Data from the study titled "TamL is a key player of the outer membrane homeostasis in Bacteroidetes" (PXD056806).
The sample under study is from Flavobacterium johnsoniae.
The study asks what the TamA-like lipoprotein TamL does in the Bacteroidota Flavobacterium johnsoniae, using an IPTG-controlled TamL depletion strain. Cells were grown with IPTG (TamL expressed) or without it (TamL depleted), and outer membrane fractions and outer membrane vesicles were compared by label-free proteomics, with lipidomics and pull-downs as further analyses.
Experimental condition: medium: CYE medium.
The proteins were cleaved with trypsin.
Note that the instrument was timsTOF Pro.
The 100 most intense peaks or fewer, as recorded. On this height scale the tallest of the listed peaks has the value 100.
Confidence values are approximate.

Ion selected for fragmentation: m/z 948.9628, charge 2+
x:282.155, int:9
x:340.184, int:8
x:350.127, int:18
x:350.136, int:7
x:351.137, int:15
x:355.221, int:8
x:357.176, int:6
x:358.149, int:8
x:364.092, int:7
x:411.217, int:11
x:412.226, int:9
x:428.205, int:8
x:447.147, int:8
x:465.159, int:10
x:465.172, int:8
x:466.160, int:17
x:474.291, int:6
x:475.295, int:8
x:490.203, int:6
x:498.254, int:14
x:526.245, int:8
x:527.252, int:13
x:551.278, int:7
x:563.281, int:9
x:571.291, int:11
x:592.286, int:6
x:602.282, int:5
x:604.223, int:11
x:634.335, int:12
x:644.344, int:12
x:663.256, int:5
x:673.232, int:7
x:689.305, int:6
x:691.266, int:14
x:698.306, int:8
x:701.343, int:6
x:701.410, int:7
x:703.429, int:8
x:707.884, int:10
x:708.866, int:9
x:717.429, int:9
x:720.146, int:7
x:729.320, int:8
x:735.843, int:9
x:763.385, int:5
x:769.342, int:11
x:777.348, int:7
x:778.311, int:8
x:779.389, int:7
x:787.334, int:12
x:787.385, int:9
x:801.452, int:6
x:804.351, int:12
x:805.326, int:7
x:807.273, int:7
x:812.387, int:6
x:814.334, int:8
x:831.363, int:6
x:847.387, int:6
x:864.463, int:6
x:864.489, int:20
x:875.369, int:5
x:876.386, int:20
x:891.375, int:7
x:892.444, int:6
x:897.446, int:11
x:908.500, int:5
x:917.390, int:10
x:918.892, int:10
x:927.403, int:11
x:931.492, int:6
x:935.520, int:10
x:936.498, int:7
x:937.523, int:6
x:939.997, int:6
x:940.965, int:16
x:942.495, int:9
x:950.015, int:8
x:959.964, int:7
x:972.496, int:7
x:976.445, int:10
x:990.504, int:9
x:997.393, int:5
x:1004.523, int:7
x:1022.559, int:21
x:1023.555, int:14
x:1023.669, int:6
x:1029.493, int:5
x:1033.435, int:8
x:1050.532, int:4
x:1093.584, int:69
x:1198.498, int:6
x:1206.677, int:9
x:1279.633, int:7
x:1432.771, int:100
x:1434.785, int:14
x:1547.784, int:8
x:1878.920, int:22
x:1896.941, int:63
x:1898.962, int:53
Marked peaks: 474.291 -> y4, 701.410 -> y6 +NL, 864.489 -> y7 +Y, 935.520 -> y8 +A, 1022.559 -> y9 +S, 1093.584 -> y10 +A, 1206.677 -> y11 +L, 1432.771 -> y13 +PE, 1547.784 -> y14 +D, 350.136 -> b3 +SDF, 465.159 -> b4 +D, 691.266 -> b6 +PE, 804.351 -> b7 +L, 875.369 -> b8 +A, 1033.435 -> b10 +SA, 1004.523 -> y9-H2O, 707.884 -> y13-H2O^2+, 447.147 -> b4-H2O, 847.387 -> a8, 340.184 -> int(PEL), 357.176 -> int(NLE), 498.254 -> int(PELAS), 1023.555 -> y9 isotope
Peptide call: SDFDPELASAYNLEVVK
Assignment confidence: high
Modifications: none; Monoisotopic mass: 1895.9153 Da; Matched intensity: 33%; Bond coverage: 9 of 16; Order taken from the database: S1-F3, P5-E6, N12-L13, E14-K17